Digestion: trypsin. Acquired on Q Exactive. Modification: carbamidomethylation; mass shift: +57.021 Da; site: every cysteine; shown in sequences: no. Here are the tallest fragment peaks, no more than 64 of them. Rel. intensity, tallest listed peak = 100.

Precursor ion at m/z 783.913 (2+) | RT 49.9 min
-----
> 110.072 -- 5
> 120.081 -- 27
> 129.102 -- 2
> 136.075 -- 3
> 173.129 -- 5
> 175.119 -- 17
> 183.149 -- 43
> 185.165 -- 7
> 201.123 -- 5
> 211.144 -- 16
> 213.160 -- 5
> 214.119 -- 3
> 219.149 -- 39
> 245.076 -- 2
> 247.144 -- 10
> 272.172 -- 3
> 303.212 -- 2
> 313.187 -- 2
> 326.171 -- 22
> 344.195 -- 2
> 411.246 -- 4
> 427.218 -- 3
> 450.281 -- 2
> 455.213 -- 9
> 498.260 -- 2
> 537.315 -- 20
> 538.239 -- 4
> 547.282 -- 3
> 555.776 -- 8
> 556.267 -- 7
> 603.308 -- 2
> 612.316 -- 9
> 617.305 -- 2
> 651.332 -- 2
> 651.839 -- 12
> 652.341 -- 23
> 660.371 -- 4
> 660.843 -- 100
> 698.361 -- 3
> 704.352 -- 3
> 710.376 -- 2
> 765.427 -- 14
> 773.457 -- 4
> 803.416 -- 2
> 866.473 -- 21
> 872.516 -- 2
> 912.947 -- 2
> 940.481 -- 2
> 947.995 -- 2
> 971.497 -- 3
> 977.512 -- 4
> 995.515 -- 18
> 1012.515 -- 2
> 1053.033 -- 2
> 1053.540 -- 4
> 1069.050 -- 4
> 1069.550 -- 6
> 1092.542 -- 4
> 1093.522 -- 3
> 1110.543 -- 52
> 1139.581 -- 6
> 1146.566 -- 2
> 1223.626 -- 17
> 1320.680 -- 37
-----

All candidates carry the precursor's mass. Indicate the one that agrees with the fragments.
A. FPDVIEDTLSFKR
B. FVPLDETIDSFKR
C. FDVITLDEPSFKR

Answer B: FVPLDETIDSFKR. Series b and y, matched ions: 8 for A, 18 for B and 5 for C.

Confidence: 0.99
Peak annotations:
y11^2+: 660.843
y9: 1110.543
PL-28 internal: 183.149
a2: 219.149
y11: 1320.680
F immonium: 120.081
y5: 652.341
PLD internal: 326.171
y7: 866.473
y4: 537.315
y8: 995.515
y1: 175.119
y10: 1223.626
PL internal: 211.144
y6: 765.427
y11-18^2+: 651.839
b2: 247.144
y10^2+: 612.316
PLDE internal: 455.213
y9^2+: 555.776
y8-18: 977.512
y9-17: 1093.522
y3: 450.281
y12^2+: 710.376
y8^2+: 498.260
DE internal: 245.076
y2: 303.212
b3: 344.195
y10-18^2+: 603.308